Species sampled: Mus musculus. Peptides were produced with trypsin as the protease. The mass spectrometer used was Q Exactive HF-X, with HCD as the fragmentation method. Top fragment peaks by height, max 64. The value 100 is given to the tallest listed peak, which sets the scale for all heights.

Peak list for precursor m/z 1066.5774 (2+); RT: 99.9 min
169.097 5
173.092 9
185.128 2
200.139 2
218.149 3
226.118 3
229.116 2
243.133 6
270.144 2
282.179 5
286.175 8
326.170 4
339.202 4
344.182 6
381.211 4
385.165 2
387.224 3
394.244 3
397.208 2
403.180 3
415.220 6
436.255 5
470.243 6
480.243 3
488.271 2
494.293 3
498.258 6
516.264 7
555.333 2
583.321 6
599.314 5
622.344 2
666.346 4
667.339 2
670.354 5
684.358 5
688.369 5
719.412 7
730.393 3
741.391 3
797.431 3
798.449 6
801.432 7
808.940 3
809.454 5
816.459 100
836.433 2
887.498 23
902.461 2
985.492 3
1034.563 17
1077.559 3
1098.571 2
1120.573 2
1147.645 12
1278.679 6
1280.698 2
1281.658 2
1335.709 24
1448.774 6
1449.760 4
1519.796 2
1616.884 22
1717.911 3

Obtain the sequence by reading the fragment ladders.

Precursor m/z = 1066.5774, charge = 2+, neutral mass = 2131.140 Da.

Reading from the C-terminal end, the y series starts at water plus a proton (19.018):
y2 218.149: +199.131 = a gap that could be A + K
y3 381.211: +163.062 = Y
y4 494.293: +113.082 = L/I
y(n) 622.344: +128.051 = a gap that could be Q, or A + G
y(n) 719.412: +97.068 = P
y(n) 816.459: +97.047 = P
y(n) 887.498: +71.039 = A
y(n) 1034.563: +147.065 = F
y(n) 1147.645: +113.082 = L/I
y(n) 1278.679: +131.034 = M
y(n) 1335.709: +57.030 = G
y(n) 1448.774: +113.065 = L/I
y(n) 1717.911: +269.137 = an unread stretch
Subtract the last y ion from the whole peptide (MH+): 414.24 = an unread stretch

b series, read from the N-terminus, beginning at a proton (1.007):
b2 173.092: +172.085 = a gap that could be A + T
b3 286.175: +113.083 = L/I
b4 415.220: +129.045 = E
b5 516.264: +101.044 = T
b7 684.358: +168.094 = a gap that could be A + P
b8 797.431: +113.073 = L/I
b10 985.492: +188.061 = a gap that could be G + M, or S + T
b11 1098.571: +113.079 = L/I

The steps fix <172.085>LET<168.094>LGMLFAPP<128.051>LY<199.131>, where a mass stands for residues that they leave open. Any L could be I.

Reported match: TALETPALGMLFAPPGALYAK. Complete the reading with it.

Gap 172.085 -> TA (172.085)
Gap 168.094 -> PA (168.090)
Gap 128.051 -> GA (128.059)
Gap 199.131 -> AK (199.132)
Calculated mass 2131.139 Da; observed 2131.140 Da.

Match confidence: 0.99
Assignments:
  169.097 internal PA
  173.092 b2
  185.128 internal AL
  200.139 y2-18
  218.149 y2
  226.118 internal PGA
  243.133 internal LE
  270.144 internal TPA
  282.179 internal PAL
  286.175 b3
  326.170 internal LET-18
  339.202 internal PALG
  344.182 internal LET
  381.211 y3
  387.224 a4
  397.208 b4-18
  415.220 b4
  436.255 internal PPGAL
  470.243 internal PALGM
  488.271 a5
  494.293 y4
  498.258 b5-18
  516.264 b5
  583.321 internal PALGML
  599.314 internal PPGALY
  622.344 y6
  666.346 b7-18
  684.358 b7
  719.412 y7
  797.431 b8
  808.940 y16(2+)
  816.459 y8
  887.498 y9
  985.492 b10
  1034.563 y10
  1098.571 b11
  1147.645 y11
  1278.679 y12
  1335.709 y13
  1448.774 y14
  1616.884 y16
  1717.911 y17